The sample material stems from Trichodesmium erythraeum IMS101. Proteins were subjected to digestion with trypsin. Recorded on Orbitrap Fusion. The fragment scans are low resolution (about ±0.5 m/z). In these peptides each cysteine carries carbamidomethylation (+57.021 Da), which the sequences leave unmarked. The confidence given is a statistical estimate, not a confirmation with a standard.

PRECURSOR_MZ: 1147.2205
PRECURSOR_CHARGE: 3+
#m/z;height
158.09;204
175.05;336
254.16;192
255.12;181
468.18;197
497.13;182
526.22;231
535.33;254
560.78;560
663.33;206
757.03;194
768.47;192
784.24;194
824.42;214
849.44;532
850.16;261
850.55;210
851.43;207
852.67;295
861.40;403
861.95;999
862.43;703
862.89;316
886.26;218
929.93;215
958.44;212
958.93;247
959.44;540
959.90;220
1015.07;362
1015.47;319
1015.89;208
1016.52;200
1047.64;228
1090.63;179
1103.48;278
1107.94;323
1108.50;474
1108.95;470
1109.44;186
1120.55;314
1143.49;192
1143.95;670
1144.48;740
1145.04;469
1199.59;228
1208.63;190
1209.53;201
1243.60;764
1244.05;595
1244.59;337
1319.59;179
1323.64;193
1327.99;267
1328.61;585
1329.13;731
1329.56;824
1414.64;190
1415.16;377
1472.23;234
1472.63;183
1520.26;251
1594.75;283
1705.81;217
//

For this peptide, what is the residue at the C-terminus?
R, that is, arginine.

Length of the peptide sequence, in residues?
A total of 31 residues.

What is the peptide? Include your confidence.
{"VGPMNNGDGLAQAWLGHPIFEDRDGEELFVR": "99%"}

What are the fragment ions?
1243.60 (y21²⁺) | 1143.95 (y19²⁺) | 1328.61 (y23²⁺) | 560.78 (y9²⁺) | 849.44 (y7) | 1108.50 (y18²⁺) | 861.40 (y14²⁺) | 1015.07 (y17²⁺) | 175.05 (y1) | 1120.55 (y9) | 1103.48 (b21²⁺ or y9-NH3) | 958.93 (y16²⁺) | 929.93 (y15²⁺) | 824.42 (b9-H2O) | 663.33 (y5) | 158.09 (y1-NH3) | 254.16 (b3) | 1414.64 (y25²⁺) | 1208.63 (b13-NH3)

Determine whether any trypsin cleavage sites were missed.
1 skipped, after R23.

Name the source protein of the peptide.
Photosystem II CP47 reaction center protein (psbB, Q10VU0), residues 327 to 357.

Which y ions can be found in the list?
y1, y5, y7, y9, y14, y15, y16, y17, y18, y19, y21, y23 and y25.